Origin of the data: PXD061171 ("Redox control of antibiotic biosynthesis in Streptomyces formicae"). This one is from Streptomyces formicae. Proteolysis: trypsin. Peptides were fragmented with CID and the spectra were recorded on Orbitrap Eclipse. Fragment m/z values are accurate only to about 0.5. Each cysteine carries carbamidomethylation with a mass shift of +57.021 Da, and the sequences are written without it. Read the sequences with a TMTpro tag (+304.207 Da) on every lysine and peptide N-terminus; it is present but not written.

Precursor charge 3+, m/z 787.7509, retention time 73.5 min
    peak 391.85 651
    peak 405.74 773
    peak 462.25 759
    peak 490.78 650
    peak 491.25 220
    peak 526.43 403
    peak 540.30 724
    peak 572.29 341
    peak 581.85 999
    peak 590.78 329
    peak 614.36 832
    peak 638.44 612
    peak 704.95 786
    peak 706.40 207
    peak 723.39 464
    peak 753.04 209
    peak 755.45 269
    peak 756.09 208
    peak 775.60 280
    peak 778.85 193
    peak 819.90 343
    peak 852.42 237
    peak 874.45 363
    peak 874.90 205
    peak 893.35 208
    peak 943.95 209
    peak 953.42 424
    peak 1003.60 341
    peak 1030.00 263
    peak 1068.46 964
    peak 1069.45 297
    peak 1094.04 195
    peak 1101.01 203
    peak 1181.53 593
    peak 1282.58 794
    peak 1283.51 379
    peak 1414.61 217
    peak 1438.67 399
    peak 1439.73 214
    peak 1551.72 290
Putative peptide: ATHPVIGVTLDTEFTGDGAR (almost certain, 99%)
Elemental formula: C97[13C]7H166N26[15N]2O34 | Mass error: +0.5 ppm | Backbone bonds with an ion: 14 of 19 | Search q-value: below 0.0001 | From protein: Putative protease (KY5_5256, A0A291QFL8) | Protein's organism: Streptomyces formicae | Measured neutral mass: 2360.231 Da | Order taken from the database: A1-H3, P4-V5, G16-D17, G18-A19
Labelled peaks:
405.74	b5²⁺
462.25	b6²⁺
490.78	b7²⁺
540.30	b8²⁺
590.78	b9²⁺ or y11²⁺
614.36	b3
638.44	b10-H2O²⁺
704.95	b11²⁺
706.40	y7-NH3
723.39	y7
755.45	b12²⁺
819.90	b13²⁺
852.42	y8
874.45	y17²⁺
893.35	b14²⁺
943.95	b15²⁺
953.42	y9
1030.00	b17²⁺
1068.46	y10
1069.45	y10 isotope
1094.04	b19²⁺
1181.53	y11
1282.58	y12
1283.51	y12 isotope
1438.67	y14
1439.73	y14 isotope
1551.72	y15